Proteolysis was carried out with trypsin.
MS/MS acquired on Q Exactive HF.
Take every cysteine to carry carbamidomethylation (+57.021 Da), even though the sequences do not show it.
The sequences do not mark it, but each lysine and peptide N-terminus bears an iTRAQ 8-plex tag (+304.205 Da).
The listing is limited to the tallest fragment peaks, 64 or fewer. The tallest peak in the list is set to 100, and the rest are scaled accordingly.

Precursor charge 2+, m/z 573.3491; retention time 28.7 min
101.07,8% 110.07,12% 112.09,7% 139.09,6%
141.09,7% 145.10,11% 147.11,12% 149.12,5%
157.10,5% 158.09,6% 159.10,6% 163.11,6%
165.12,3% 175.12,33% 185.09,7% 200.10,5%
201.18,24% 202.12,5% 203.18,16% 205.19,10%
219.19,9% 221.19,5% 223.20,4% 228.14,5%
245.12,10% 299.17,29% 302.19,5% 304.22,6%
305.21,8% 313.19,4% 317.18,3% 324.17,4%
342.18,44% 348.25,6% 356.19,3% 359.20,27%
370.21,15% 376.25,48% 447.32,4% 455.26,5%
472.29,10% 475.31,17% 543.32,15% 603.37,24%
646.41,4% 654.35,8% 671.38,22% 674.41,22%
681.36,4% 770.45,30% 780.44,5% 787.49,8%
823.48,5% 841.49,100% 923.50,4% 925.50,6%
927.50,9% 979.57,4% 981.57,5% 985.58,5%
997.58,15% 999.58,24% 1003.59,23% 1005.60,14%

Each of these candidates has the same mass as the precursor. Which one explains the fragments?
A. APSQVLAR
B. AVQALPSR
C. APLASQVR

AVQALPSR, listed as B.

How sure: 0.99
Assigned peaks: b(1) (376.25), y(3)-17 (342.18), y(1) (175.12), y(7) (770.45), VQA internal (299.17), y(3) (359.20), b(3) (603.37), y(6) (671.38), b(4) (674.41), b(2) (475.31), y(5) (543.32), y(4) (472.29), y(2)-17 (245.12), imm. Q (101.07), b(5) (787.49), y(6)-17 (654.35), imm. R-17 (112.09), PS internal (185.09), y(1)-17 (158.09), a(1) (348.25), y(4)-17(2+) (228.14), y(4)-17 (455.26), QA internal (200.10), PS-28 internal (157.10), QAL internal (313.19), a(2) (447.32)